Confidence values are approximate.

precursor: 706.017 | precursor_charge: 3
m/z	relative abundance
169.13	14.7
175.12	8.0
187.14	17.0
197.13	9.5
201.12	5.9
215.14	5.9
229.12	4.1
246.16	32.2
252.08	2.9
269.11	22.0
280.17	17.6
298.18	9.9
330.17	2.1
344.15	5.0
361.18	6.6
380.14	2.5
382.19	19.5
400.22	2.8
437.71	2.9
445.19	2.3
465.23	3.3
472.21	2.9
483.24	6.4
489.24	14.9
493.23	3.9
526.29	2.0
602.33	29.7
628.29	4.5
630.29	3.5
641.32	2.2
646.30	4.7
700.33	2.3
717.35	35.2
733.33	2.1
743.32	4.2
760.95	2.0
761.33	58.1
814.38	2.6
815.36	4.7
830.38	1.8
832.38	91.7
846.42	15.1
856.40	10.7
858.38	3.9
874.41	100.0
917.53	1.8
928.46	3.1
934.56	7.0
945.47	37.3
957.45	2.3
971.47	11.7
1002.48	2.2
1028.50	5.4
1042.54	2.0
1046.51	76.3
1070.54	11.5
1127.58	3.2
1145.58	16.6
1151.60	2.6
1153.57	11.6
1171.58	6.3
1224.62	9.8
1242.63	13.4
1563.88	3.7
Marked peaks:
  169.13 int. PV-CO
  175.12 y(1)
  187.14 int. IT-CO
  197.13 int. PV
  201.12 int. VT
  215.14 int. IT
  229.12 int. DL
  246.16 y(2)
  269.11 b(2)
  280.17 int. PVT-H2O
  298.18 int. PVT
  330.17 int. TID
  344.15 int. IDD
  361.18 y(3)
  380.14 int. TYD
  382.19 b(3)
  437.71 b(7)²⁺
  445.19 int. TIDD
  465.23 b(4)-H2O
  472.21 y(4)-NH3
  483.24 b(4)
  489.24 y(4)
  493.23 int. ITYD
  526.29 int. PVTID
  602.33 y(5)
  628.29 b(5)-H2O
  646.30 b(5)
  717.35 y(6)
  733.33 a(6)
  743.32 b(6)-H2O
  761.33 b(6)
  815.36 y(7)-NH3
  832.38 y(7)
  846.42 a(7)
  856.40 b(7)-H2O
  874.41 b(7)
  945.47 y(8)
  971.47 b(8)
  1028.50 y(9)-H2O
  1042.54 a(9)
  1046.51 y(9)
  1070.54 b(9)
  1127.58 y(10)-H2O
  1145.58 y(10)
  1153.57 b(10)-H2O
  1171.58 b(10)
  1224.62 y(11)-H2O
  1242.63 y(11)
Proposed peptide: MHITYDLPVTIDDIQDAR [0.99]
Share of listed intensity explained: 94%
Backbone bonds with an ion: 16 of 17
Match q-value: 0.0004
Protein: L-threonine dehydratase catabolic TdcB (tdcB, A0A7H8UFS6)
Taxon: Enterobacter cloacae

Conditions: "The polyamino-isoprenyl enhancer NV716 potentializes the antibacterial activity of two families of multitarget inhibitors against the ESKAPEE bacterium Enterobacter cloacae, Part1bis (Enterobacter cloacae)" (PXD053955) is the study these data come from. The sample analysed here came from Enterobacter cloacae. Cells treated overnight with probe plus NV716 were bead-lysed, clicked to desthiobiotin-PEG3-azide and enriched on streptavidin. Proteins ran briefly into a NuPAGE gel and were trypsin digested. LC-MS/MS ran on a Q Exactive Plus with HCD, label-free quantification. The sample: strain: ATCC 23355; material: cell lysate; extract: streptavidin enrichment of click-labelled proteins. Enzymatic digestion was performed using trypsin. Instrument used: Q Exactive Plus. These are deconvoluted peaks, so an ion of higher charge, the precursor included, can appear at its 1+ m/z.